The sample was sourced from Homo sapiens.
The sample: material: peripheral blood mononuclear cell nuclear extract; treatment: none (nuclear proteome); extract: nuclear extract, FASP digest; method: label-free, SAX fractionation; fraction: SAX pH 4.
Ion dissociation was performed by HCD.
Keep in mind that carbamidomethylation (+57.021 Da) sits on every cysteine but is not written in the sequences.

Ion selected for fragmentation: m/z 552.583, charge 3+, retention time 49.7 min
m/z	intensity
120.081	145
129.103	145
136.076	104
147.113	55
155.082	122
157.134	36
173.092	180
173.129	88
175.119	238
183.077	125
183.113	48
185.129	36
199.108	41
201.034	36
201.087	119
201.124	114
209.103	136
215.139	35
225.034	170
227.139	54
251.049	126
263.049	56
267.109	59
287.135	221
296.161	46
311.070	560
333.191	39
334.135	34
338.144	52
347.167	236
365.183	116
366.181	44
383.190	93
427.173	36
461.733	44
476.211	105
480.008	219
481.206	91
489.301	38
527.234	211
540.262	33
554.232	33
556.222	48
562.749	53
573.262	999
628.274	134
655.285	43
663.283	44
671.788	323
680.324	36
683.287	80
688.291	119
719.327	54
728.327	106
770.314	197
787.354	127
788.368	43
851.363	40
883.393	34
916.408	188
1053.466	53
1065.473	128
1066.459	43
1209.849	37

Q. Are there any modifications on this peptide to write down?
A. Nope.

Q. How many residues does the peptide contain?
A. It has 15 residues.

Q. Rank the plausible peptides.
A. EALSMAHEVDPEGDR
Match probability: 0.99

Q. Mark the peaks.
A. 157.134 is int. AL-28, 173.092 is a2, 173.129 is int. LS-28, 175.119 is y1, 183.077 is b2-18, 183.113 is int. LS-18, 185.129 is int. AL, 201.087 is b2, 201.124 is int. LS, 209.103 is int. AH, 267.109 is int. HE, 287.135 is y5(2+), 296.161 is b3-18, 338.144 is int. AHE, 347.167 is y3, 383.190 is b4-18, 427.173 is int. SMAH, 476.211 is y4, 481.206 is int. HEVD, 527.234 is y9(2+), 554.232 is y10-17(2+), 562.749 is y10(2+), 573.262 is y5, 628.274 is y11(2+), 655.285 is b12(2+), 663.283 is y12-17(2+), 671.788 is y12(2+), 688.291 is y6, 719.327 is y13-18(2+), 728.327 is y13(2+), 787.354 is y7, 851.363 is b8-18, 916.408 is y8, 1053.466 is y9, 1065.473 is b10-18

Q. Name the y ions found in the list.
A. y1, y3, y4, y5, y6, y7, y8, y9, y10, y11, y12 and y13.

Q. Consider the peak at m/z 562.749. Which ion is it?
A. m/z 562.749 is assigned as y10(2+), that is, the last 10 residues (AHEVDPEGDR), charge 2+.

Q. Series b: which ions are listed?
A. b2 and b12.